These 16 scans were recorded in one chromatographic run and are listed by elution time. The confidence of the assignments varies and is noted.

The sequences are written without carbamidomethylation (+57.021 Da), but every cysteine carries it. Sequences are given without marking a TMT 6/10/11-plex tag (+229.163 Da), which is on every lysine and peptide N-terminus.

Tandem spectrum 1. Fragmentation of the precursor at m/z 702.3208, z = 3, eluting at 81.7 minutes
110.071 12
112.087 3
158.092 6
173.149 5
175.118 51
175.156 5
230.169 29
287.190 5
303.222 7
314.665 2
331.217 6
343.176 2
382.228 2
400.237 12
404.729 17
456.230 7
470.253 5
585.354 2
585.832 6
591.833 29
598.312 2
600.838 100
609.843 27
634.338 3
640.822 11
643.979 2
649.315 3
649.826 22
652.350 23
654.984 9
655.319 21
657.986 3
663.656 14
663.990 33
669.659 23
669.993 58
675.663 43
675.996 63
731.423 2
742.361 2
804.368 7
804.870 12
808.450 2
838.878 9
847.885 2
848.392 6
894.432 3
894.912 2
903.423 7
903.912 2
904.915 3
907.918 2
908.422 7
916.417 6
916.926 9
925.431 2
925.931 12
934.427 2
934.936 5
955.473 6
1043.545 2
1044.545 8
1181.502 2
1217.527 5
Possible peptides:
#1 TS(ph)GGGGGGGGGGGGDRPVSGHR (0.90)
Modifications: phosphorylation on S2
Matched intensity: 31%
Bonds covered: 6 of 21
Source protein: Uncharacterized protein (CHLRE_05g243801v5, A0A2K3DSB2)
Organism: Chlamydomonas reinhardtii
Fragment ions: 110.07 is Imm-H, 112.09 is Imm-R-NH3, 158.09 is y1-NH3, 175.12 is y1, 230.17 is intact tag, 303.22 is a1, 331.22 is b1, 400.24 is b2-H3PO4, 404.73 is y7^2, 456.23 is y4, 634.34 is y6-H2O, 652.35 is y6, 669.66 is prec-H3PO4^3, 742.36 is b8-H3PO4, 804.37 is y20^2, 804.87 is y20^2+i, 808.45 is y7, 838.88 is y21-H3PO4^2, 848.39 is b20-H3PO4^2, 916.93 is b21-H3PO4^2

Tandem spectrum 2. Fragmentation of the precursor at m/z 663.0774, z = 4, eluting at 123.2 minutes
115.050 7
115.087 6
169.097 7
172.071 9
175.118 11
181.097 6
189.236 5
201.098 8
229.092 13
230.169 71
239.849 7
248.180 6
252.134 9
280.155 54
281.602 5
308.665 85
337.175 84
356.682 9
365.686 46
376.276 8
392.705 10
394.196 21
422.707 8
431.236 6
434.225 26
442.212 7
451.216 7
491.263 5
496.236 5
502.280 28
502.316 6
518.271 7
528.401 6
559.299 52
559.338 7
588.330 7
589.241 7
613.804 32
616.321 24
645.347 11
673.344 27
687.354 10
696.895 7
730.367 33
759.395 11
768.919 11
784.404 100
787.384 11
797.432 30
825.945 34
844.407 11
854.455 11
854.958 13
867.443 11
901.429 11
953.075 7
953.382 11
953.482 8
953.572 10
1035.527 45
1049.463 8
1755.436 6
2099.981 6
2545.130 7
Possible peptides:
#1 TGGGGGGGGGGGGGSKPAT(ph)PQQQQR (0.99)
Modifications: phosphorylation on T19
Matched intensity: 57%
Bonds covered: 12 of 24
Source protein: Uncharacterized protein (CHLRE_15g639100v5, A0A2K3CWR1)
Organism: Chlamydomonas reinhardtii
Fragment ions: 115.05 is int GG, 169.10 is int PA, 172.07 is int GGG, 175.12 is y1, 229.09 is int GGGG, 230.17 is intact tag, 392.71 is y6^2, 431.24 is y3, 434.23 is y7-H3PO4^2, 502.28 is b4, 502.32 is int GSK, 518.27 is y9-H3PO4^2, 559.30 is b5, 559.34 is int GGSK, 588.33 is a6, 616.32 is b6, 645.35 is a7, 673.34 is b7, 687.35 is y5, 696.90 is y10-H3PO4^2, 730.37 is b8, 759.40 is a9, 768.92 is y12-H3PO4^2, 784.40 is y6, 787.38 is b9, 797.43 is y13-H3PO4^2, 825.95 is y14-H3PO4^2, 844.41 is b10, 854.46 is y15-H3PO4^2, 854.96 is y15-H3PO4^2+i, 867.44 is y7-H3PO4, 901.43 is b11, 1035.53 is y9-H3PO4

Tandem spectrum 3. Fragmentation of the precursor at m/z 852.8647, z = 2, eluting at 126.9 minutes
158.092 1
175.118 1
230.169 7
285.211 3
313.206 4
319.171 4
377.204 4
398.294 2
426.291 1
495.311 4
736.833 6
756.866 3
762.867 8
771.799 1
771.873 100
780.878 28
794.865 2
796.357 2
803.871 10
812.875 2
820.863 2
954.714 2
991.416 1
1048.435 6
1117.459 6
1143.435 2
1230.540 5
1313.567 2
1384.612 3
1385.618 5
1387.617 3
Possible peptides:
#1 M(ox)LS(ph)GGGGGGGGSGESGR (0.90)
Modifications: oxidation on M1 and phosphorylation on S3
Matched intensity: 21%
Bonds covered: 5 of 16
Source protein: Uncharacterized protein (CHLRE_08g369250v5, A0A2K3DH26)
Organism: Chlamydomonas reinhardtii
Fragment ions: 158.09 is y1-NH3, 175.12 is y1, 230.17 is intact tag, 319.17 is y3, 377.20 is b1, 426.29 is b2-CH4SO, 803.87 is prec-H3PO4^2, 820.86 is prec-CH4SO^2, 991.42 is y13, 1048.44 is y14, 1117.46 is y15-H3PO4, 1230.54 is y16-H3PO4

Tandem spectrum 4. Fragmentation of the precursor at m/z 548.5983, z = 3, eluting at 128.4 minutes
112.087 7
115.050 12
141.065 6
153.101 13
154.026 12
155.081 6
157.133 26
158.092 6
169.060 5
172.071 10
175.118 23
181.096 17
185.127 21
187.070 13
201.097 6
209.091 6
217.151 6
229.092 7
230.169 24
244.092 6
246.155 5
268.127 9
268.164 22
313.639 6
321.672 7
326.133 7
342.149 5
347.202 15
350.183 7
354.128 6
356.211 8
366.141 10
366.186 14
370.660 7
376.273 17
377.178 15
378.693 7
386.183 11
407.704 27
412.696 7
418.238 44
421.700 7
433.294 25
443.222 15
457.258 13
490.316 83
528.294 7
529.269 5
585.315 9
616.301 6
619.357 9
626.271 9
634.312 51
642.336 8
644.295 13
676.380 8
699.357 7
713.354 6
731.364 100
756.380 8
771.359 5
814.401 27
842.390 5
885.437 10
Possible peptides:
#1 GS(ph)TAGGGGGGGEGGK (0.85)
#2 GST(ph)AGGGGGGGEGGK (0.10)
Modifications: phosphorylation on S2
Matched intensity: 28%
Bonds covered: 6 of 14
Source protein: Flagellar associated protein (CHLRE_03g144887v5, A0A2K3DV63)
Organism: Chlamydomonas reinhardtii
Fragment ions (top candidate): 172.07 is int GGG, 217.15 is y2^2, 229.09 is int GGGG, 230.17 is intact tag, 244.09 is int GGE, 356.21 is b2-H3PO4, 376.27 is y1, 433.29 is y2, 457.26 is b3-H3PO4, 490.32 is y3, 528.29 is b4-H3PO4, 585.32 is b5-H3PO4, 619.36 is y4, 626.27 is b4, 642.34 is b6-H3PO4, 676.38 is y5, 699.36 is b7-H3PO4, 756.38 is b8-H3PO4

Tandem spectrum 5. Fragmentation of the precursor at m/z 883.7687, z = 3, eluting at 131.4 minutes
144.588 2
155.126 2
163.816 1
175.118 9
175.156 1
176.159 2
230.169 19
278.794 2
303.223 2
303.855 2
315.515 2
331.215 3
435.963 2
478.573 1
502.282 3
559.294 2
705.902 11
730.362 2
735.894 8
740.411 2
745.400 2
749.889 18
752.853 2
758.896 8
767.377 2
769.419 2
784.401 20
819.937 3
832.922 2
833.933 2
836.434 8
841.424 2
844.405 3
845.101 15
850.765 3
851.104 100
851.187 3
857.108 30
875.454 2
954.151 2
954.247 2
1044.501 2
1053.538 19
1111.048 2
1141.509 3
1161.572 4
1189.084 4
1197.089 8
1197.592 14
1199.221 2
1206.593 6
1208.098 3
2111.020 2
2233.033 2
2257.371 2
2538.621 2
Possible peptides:
#1 TGGGGGGGGGGGGGS(ph)KPATPQQQQR (0.90)
Modifications: phosphorylation on S15
Matched intensity: 59%
Bonds covered: 9 of 24
Source protein: Uncharacterized protein (CHLRE_15g639100v5, A0A2K3CWR1)
Organism: Chlamydomonas reinhardtii
Fragment ions: 175.12 is y1, 230.17 is intact tag, 303.22 is a1, 331.22 is b1, 502.28 is b4, 559.29 is b5, 705.90 is y10^2, 730.36 is b8, 740.41 is y11-H3PO4^2, 749.89 is b16-H3PO4^2, 767.38 is y6-NH3, 784.40 is y6, 833.93 is b18-H3PO4^2, 844.41 is b10, 851.10 is prec-H3PO4^3, 1053.54 is y9, 1111.05 is y24-H3PO4^2, 1141.51 is b15-H3PO4, 1189.08 is b24-H3PO4^2

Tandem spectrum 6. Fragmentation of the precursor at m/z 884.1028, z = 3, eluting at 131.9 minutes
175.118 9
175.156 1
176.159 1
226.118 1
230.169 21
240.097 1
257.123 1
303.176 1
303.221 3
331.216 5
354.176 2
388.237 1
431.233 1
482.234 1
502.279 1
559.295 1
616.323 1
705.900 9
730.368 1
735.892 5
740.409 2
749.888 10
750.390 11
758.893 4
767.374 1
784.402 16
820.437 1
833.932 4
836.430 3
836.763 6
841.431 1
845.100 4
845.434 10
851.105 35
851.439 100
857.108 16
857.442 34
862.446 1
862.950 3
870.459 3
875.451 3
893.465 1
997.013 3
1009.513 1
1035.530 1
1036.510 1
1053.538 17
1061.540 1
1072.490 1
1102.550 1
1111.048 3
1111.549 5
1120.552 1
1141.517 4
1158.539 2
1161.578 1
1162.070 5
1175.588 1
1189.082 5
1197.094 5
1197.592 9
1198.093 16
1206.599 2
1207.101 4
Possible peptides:
#1 TGGGGGGGGGGGGGS(ph)KPATPQQQQR picked at isotope +1 (0.90)
Modifications: phosphorylation on S15
Matched intensity: 64%
Bonds covered: 13 of 24
Fragment ions: 175.12 is y1, 230.17 is intact tag, 303.18 is y2, 303.22 is a1, 331.22 is b1, 354.18 is int PQQ, 388.24 is b2, 431.23 is y3, 482.23 is int PQQQ, 502.28 is b4, 559.30 is b5, 616.32 is b6, 705.90 is y10^2, 730.37 is b8, 740.41 is y11-H3PO4^2, 749.89 is b16-H3PO4^2, 750.39 is b16-H3PO4^2+i, 767.37 is y6-NH3, 784.40 is y6, 833.93 is b18-H3PO4^2, 851.11 is prec-H3PO4^3, 851.44 is prec-H3PO4^3+i, 997.01 is b21-H3PO4^2, 1035.53 is y9-H2O, 1036.51 is y9-NH3, 1053.54 is y9, 1072.49 is b14, 1111.05 is y24-H3PO4^2, 1111.55 is y24-H3PO4^2+i, 1141.52 is b15-H3PO4

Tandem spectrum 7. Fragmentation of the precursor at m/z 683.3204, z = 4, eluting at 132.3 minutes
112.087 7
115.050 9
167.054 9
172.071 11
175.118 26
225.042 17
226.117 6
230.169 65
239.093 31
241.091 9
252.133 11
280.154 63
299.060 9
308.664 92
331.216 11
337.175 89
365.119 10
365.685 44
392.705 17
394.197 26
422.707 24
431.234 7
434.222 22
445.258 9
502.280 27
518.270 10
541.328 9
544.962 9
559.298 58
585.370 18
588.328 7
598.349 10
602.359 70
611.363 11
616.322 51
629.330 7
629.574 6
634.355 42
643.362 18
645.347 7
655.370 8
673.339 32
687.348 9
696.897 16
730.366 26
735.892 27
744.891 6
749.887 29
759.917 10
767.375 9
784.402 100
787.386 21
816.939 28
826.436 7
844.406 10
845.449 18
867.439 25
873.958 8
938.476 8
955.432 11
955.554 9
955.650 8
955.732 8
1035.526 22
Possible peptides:
#1 GAGGT(ph)PT(ph)AAKGGGGGGGGGGGGGGRGGGR (0.90)
Modifications: phosphorylation on T5 and phosphorylation on T7
Matched intensity: 47%
Bonds covered: 8 of 28
Source protein: Uncharacterized protein (CHLRE_03g208273v5, A0A2K3DZT2)
Organism: Chlamydomonas reinhardtii
Fragment ions: 112.09 is Imm-R-NH3, 115.05 is int GG, 172.07 is int GGG, 175.12 is y1, 230.17 is intact tag, 280.15 is y6^2, 308.66 is y7^2, 337.18 is y8^2, 365.69 is y9^2, 394.20 is y10^2, 422.71 is y11^2, 502.28 is y5, 559.30 is y6, 616.32 is y7, 673.34 is y8, 730.37 is y9, 787.39 is y10, 844.41 is y11

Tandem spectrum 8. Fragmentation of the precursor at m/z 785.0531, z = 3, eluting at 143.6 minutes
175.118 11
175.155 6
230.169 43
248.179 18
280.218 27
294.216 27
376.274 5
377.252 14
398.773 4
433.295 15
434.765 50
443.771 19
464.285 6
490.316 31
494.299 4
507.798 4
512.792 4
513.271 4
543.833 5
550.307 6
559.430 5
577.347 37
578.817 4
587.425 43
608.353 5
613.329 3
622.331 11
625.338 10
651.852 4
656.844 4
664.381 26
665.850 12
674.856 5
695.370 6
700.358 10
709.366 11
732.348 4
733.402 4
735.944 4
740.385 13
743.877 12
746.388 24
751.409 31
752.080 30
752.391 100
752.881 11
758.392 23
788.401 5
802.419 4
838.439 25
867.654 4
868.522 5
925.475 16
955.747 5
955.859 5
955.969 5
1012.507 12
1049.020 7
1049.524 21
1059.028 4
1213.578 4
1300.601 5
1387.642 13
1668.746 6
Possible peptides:
#1 KPS(ph)DSSGGSSSSSSSGGK (0.90)
Modifications: phosphorylation on S3
Matched intensity: 64%
Bonds covered: 13 of 17
Source protein: Uncharacterized protein (CHLRE_04g212550v5, A0A2K3DTY8)
Organism: Chlamydomonas reinhardtii
Fragment ions: 230.17 is intact tag, 294.22 is b1^2, 376.27 is y1, 377.25 is b3-H3PO4^2, 433.30 is y2, 434.77 is b4-H3PO4^2, 490.32 is y3, 550.31 is b7-H3PO4^2, 559.43 is a1, 577.35 is y4, 578.82 is b8-H3PO4^2, 587.43 is b1, 622.33 is b9-H3PO4^2, 664.38 is y5, 665.85 is b10-H3PO4^2, 709.37 is b11-H3PO4^2, 733.40 is y6-H2O, 751.41 is y6, 752.39 is prec-H3PO4^3, 752.88 is b12-H3PO4^2, 838.44 is y7, 868.52 is b4-H3PO4, 925.48 is y8, 1012.51 is y9, 1213.58 is y12, 1300.60 is y13, 1387.64 is y14, 1668.75 is y17-H3PO4

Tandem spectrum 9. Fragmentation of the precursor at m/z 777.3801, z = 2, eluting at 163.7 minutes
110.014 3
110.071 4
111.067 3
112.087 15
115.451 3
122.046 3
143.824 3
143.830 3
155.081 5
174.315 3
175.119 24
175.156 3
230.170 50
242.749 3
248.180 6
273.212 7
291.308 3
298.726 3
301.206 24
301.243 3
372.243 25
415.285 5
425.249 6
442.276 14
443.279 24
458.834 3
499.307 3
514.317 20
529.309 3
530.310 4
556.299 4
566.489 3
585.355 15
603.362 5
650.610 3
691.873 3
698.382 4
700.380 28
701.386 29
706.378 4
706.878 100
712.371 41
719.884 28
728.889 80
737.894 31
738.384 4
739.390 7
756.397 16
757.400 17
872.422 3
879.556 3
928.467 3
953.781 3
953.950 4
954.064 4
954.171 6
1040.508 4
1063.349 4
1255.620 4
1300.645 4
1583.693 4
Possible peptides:
#1 AAAAAAAADIT(ph)DGR (0.45)
#2 LNGADLS(ph)EQAAR (0.10)
Fragment ions (top candidate): 112.09 is Imm-R-NH3, 175.12 is y1, 230.17 is intact tag, 273.21 is a1, 301.21 is b1, 372.24 is b2, 415.29 is a3, 443.28 is b3, 514.32 is b4, 585.36 is b5

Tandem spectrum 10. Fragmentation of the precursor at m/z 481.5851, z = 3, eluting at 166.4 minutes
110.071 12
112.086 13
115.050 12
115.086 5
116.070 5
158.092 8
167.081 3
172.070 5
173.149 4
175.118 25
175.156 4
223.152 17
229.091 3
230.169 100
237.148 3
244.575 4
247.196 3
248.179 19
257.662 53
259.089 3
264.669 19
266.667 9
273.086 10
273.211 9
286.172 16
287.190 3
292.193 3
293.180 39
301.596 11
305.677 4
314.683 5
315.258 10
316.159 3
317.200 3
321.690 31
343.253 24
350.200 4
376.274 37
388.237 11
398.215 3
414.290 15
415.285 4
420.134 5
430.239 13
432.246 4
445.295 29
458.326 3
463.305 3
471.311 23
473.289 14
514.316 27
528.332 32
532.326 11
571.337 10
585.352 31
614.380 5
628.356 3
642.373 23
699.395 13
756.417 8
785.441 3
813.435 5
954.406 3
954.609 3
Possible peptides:
#1 LAGGGGGGGSS(ph)K (0.80)
#2 LAGGGGGGGS(ph)SK (0.15)
Source protein: Cyclic nucleotide-binding domain-containing protein (CHLRE_07g354650v5, A0A2K3DLJ1)
Organism: Chlamydomonas reinhardtii
Fragment ions (top candidate): 172.07 is int GGG, 223.15 is y2-H3PO4^2, 229.09 is int GGGG, 230.17 is intact tag, 266.67 is y3-H3PO4^2, 315.26 is a1, 343.25 is b1, 376.27 is y1, 414.29 is b2, 445.30 is y2-H3PO4, 471.31 is b3, 528.33 is b4, 532.33 is y3-H3PO4, 585.35 is b5, 614.38 is a6, 642.37 is b6, 699.40 is b7, 756.42 is b8, 785.44 is a9, 813.44 is b9

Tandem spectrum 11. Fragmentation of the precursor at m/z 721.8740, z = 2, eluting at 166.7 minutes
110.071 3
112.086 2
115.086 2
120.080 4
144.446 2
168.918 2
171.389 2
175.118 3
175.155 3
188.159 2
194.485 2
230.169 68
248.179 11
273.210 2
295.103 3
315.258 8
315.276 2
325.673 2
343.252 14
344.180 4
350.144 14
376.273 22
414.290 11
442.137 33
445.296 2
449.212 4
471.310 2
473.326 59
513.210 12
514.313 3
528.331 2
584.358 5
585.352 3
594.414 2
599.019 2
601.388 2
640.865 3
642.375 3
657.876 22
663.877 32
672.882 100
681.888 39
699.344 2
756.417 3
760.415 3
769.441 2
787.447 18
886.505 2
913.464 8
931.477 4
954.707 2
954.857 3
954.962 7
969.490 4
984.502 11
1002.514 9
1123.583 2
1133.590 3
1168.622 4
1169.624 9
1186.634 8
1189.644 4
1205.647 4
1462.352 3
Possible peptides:
#1 LAGGGGGGGSS(ph)K (0.75)
#2 LAGGGGGGGS(ph)SK (0.25)
Source protein: Cyclic nucleotide-binding domain-containing protein (CHLRE_07g354650v5, A0A2K3DLJ1)
Organism: Chlamydomonas reinhardtii
Fragment ions (top candidate): 230.17 is intact tag, 315.26 is a1, 343.25 is b1, 376.27 is y1, 414.29 is b2, 445.30 is y2-H3PO4, 471.31 is b3, 528.33 is b4, 585.35 is b5, 642.38 is b6, 672.88 is prec-H3PO4^2, 756.42 is b8, 760.42 is y7-H3PO4, 931.48 is y10-H3PO4, 969.49 is b11-H3PO4, 1002.51 is y11-H3PO4

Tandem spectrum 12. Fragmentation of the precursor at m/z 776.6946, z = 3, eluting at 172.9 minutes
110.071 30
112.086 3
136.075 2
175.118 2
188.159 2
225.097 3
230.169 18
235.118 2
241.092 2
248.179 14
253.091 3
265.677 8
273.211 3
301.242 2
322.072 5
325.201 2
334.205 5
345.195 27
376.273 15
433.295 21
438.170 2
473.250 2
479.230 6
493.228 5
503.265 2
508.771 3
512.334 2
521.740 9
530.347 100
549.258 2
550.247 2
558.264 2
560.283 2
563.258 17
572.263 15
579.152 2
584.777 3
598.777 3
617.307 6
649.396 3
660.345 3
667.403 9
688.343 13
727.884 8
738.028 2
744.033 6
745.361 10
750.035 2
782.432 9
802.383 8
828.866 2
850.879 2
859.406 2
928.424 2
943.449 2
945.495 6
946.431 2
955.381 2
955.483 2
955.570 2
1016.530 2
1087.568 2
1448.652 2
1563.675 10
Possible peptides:
#1 DSAGGAGGGS(ph)GGTAAYDHPGK (0.85)
#2 DSAGGAGGGSGGT(ph)AAYDHPGK (0.10)
Modifications: phosphorylation on S10
Matched intensity: 73%
Bonds covered: 16 of 20
Source protein: Uncharacterized protein (CHLRE_16g658900v5, A0A2K3CTE7)
Organism: Chlamydomonas reinhardtii
Fragment ions (top candidate): 110.07 is Imm-H, 136.08 is Imm-Y, 225.10 is int DH-CO, 230.17 is intact tag, 235.12 is int HP, 253.09 is int DH, 265.68 is y3^2, 334.21 is y4^2, 345.20 is b1, 376.27 is y1, 433.30 is y2, 473.25 is y6^2, 503.27 is b3, 508.77 is y7^2, 512.33 is y3-H2O, 530.35 is y3, 560.28 is b4, 617.31 is b5, 649.40 is y4-H2O, 660.35 is a6, 667.40 is y4, 688.34 is b6, 744.03 is prec-H3PO4^3, 745.36 is b7, 782.43 is y5, 802.38 is b8, 850.88 is b18-H3PO4^2, 859.41 is b9, 928.42 is b10-H3PO4, 943.45 is y20-H3PO4^2, 945.50 is y6, 1016.53 is y7, 1087.57 is y8, 1448.65 is b16-H3PO4, 1563.68 is b17-H3PO4

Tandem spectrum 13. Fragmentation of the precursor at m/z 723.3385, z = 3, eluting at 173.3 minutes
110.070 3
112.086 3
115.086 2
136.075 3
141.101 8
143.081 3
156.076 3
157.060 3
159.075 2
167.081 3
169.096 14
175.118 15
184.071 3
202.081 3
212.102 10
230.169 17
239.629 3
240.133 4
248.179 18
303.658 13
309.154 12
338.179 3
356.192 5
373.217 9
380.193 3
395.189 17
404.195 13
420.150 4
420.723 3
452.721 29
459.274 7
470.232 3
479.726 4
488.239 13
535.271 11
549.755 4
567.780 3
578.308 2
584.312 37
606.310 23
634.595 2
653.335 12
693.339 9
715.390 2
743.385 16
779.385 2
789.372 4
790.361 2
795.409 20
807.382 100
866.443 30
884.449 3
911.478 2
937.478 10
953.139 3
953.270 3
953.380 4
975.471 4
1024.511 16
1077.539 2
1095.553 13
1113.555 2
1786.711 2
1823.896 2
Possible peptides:
#1 TM(ox)GASNPAASAAAAS(ph)PNPTR (0.99)
Modifications: oxidation on M2 and phosphorylation on S15
Matched intensity: 70%
Bonds covered: 8 of 19
Source protein: Flagellar associated protein (CHLRE_03g144887v5, A0A2K3DV63)
Organism: Chlamydomonas reinhardtii
Fragment ions: 112.09 is Imm-R-NH3, 115.09 is int AA-CO, 141.10 is int PA-CO, 143.08 is int AA, 159.08 is int AS, 169.10 is int PA, 175.12 is y1, 184.07 is int SN-H2O, 202.08 is int SN, 212.10 is int NP, 230.17 is intact tag, 240.13 is int PAA, 309.15 is int PNP, 356.19 is y3-NH3, 373.22 is y3, 470.23 is y4-NH3, 535.27 is b3, 584.31 is y5, 606.31 is b4, 653.34 is y6-H3PO4, 693.34 is b5, 743.39 is b6-CH4SO, 779.39 is a6, 789.37 is b6-H2O, 790.36 is b6-NH3, 795.41 is y8-H3PO4, 807.38 is b6, 866.44 is y9-H3PO4, 911.48 is b8-CH4SO, 937.48 is y10-H3PO4, 975.47 is b8, 1024.51 is y11-H3PO4, 1095.55 is y12-H3PO4

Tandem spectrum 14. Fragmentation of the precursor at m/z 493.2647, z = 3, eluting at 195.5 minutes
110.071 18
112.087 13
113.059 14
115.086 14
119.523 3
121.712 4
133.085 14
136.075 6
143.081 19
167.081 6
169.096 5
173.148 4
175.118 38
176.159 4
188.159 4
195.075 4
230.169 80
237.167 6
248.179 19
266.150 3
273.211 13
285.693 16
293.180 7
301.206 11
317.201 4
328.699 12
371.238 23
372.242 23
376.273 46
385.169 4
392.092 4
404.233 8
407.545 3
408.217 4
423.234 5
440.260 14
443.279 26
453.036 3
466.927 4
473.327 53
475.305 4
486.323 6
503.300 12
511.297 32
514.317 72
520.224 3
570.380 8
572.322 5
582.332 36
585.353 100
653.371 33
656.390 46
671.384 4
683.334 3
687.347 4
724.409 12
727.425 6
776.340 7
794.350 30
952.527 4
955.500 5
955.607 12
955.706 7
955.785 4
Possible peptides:
#1 AAAAAAAAAAS(ph)PVR (0.99)
Modifications: phosphorylation on S11
Matched intensity: 61%
Bonds covered: 9 of 13
Source protein: histone deacetylase (CHLRE_11g467785v5, A0A2K3D807)
Organism: Chlamydomonas reinhardtii
Fragment ions: 112.09 is Imm-R-NH3, 115.09 is int AA-CO, 143.08 is int AA, 175.12 is y1, 230.17 is intact tag, 273.21 is a1, 301.21 is b1, 371.24 is y3, 372.24 is b2, 440.26 is y4-H3PO4, 443.28 is b3, 486.32 is a4, 511.30 is y5-H3PO4, 514.32 is b4, 520.22 is y4-H2O, 582.33 is y6-H3PO4, 585.35 is b5, 653.37 is y7-H3PO4, 656.39 is b6, 724.41 is y8-H3PO4, 727.43 is b7

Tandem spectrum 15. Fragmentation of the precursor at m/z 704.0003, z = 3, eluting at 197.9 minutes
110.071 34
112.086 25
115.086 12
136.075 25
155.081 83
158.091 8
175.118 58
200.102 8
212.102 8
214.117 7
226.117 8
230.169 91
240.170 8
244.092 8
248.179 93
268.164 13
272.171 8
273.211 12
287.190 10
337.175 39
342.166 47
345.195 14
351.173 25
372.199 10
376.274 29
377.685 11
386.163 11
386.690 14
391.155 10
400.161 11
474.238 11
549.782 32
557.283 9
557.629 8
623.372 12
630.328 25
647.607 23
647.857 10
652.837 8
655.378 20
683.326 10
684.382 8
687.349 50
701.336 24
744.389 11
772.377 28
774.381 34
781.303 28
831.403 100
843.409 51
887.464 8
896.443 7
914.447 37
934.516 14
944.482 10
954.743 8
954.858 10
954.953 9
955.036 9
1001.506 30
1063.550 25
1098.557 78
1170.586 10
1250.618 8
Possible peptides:
#1 GGSGS(ph)GSAAAPGLGSGGGGGGGLR (0.55)
#2 GGS(ph)GSGSAAAPGLGSGGGGGGGLR (0.40)
Source protein: Nephrocystin 3-like N-terminal domain-containing protein (CHLRE_04g222000v5, A0A2K3DUD7)
Organism: Chlamydomonas reinhardtii
Fragment ions (top candidate): 112.09 is Imm-R-NH3, 155.08 is int PG, 158.09 is y1-NH3, 175.12 is y1, 214.12 is int AAA, 226.12 is int APG, 230.17 is intact tag, 268.16 is int PGL, 287.19 is b1, 549.78 is y14^2, 557.28 is b5-H3PO4, 630.33 is y8, 687.35 is y9, 701.34 is b7-H3PO4, 772.38 is b8-H3PO4, 774.38 is y10, 781.30 is b7-H2O, 831.40 is y11, 843.41 is b9-H3PO4, 914.45 is b10-H3PO4, 944.48 is y12, 1001.51 is y13, 1098.56 is y14

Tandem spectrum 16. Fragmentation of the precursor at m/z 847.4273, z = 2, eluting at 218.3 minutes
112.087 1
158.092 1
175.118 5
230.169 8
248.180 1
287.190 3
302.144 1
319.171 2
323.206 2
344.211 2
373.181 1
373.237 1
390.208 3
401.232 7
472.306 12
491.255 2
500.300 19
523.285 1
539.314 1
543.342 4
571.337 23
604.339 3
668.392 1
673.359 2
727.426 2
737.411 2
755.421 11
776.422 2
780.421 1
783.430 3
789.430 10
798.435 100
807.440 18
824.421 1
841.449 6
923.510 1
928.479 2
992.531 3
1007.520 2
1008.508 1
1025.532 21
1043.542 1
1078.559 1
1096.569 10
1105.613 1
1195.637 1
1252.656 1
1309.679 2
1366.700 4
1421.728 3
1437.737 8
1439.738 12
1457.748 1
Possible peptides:
#1 GGGVAPSPAS(ph)LTAGSR (0.99)
Modifications: phosphorylation on S10
Matched intensity: 78%
Bonds covered: 13 of 15
Source protein: Nephrocystin 3-like N-terminal domain-containing protein (CHLRE_06g256600v5, A0A2K3DMC9)
Organism: Chlamydomonas reinhardtii
Fragment ions: 112.09 is Imm-R-NH3, 158.09 is y1-NH3, 175.12 is y1, 230.17 is intact tag, 287.19 is b1, 302.14 is y3-NH3, 319.17 is y3, 344.21 is b2, 373.18 is y4-NH3, 373.24 is a3, 390.21 is y4, 401.23 is b3, 472.31 is a4, 491.26 is y5, 500.30 is b4, 543.34 is a5, 571.34 is b5, 604.34 is y6, 668.39 is b6, 673.36 is y7-H3PO4, 727.43 is a7, 737.41 is b7-H2O, 755.42 is b7, 798.44 is prec-H3PO4^2, 841.45 is y9-H3PO4, 923.51 is b9, 928.48 is y10-H3PO4, 992.53 is b10-H3PO4, 1025.53 is y11-H3PO4, 1096.57 is y12-H3PO4, 1105.61 is b11-H3PO4, 1195.64 is y13-H3PO4, 1252.66 is y14-H3PO4, 1309.68 is y15-H3PO4

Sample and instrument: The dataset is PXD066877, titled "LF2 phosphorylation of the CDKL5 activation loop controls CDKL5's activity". The sample originates from Chlamydomonas reinhardtii. The study asks how the kinase CDKL5 (LF5) is activated by LF2 and how its loss changes cilia in Chlamydomonas. Purified flagella from wild type and lf5 mutant cells, along with CDKL5 mutant and rescued strains, were compared by TMT-labelled proteomics and phosphoproteomics. Each run holds a TMT mix of several strains. The digestion used trypsin. Dissociation method: HCD.